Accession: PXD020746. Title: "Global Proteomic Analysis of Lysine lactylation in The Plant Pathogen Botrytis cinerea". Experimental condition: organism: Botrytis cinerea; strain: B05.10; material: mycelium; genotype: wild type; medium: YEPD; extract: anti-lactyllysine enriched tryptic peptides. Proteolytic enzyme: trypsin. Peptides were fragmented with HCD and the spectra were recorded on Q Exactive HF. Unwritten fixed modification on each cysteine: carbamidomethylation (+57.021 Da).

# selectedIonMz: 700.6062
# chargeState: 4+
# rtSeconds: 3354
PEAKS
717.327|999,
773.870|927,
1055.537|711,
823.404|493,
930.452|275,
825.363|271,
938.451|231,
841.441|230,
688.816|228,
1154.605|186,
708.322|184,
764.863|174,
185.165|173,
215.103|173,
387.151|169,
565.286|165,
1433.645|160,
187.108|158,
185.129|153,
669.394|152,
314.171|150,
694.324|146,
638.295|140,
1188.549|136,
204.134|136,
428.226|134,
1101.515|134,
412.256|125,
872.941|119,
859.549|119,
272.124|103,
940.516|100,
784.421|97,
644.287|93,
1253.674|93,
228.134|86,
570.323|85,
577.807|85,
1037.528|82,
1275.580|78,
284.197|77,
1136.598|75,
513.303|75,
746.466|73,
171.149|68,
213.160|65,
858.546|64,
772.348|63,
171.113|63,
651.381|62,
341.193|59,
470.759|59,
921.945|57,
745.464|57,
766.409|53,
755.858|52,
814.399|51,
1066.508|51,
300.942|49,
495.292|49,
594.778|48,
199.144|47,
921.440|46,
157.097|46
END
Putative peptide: IAVQTGVDGVDVVIGTSSYLMEHSHGK
Posterior probability: 99%
Not ruled out: nothing close
Modifications: none | Chemical formula: C121H195N33O41S | Precursor mass error: +1.7 ppm | Share of listed intensity explained: 92% | Order not shown by the fragments: I1-A2, G26-K27
Fragment matches:
157.10 internal GV
171.11 internal AV
171.15 internal VV-CO
185.13 b2
185.17 internal VI-CO
187.11 y2-NH3
199.14 internal VV
204.13 y2
213.16 internal VI
215.10 internal VD
228.13 internal VQ
272.12 internal GVD
284.20 b3
314.17 internal VDV
341.19 y3
387.15 internal DGVD
412.26 b4
428.23 y4
495.29 b5-H2O
513.30 b5
565.29 y5
570.32 b6
594.78 y10++
638.30 y11++
651.38 b7-H2O
669.39 b7
688.82 y12++
694.32 y6
708.32 y13-H2O++
717.33 y13++
764.86 y14-H2O++
766.41 b8-H2O
773.87 y14++
784.42 b8
814.40 y15-H2O++
823.40 y15++
825.36 y7
841.44 b9
872.94 y16++
921.95 y17-NH3++
930.45 y17++
938.45 y8
940.52 b10
1037.53 b11-H2O
1055.54 b11
1101.52 y9
1136.60 b12-H2O
1154.61 b12
1188.55 y10
1253.67 b13
1275.58 y11
1433.65 y13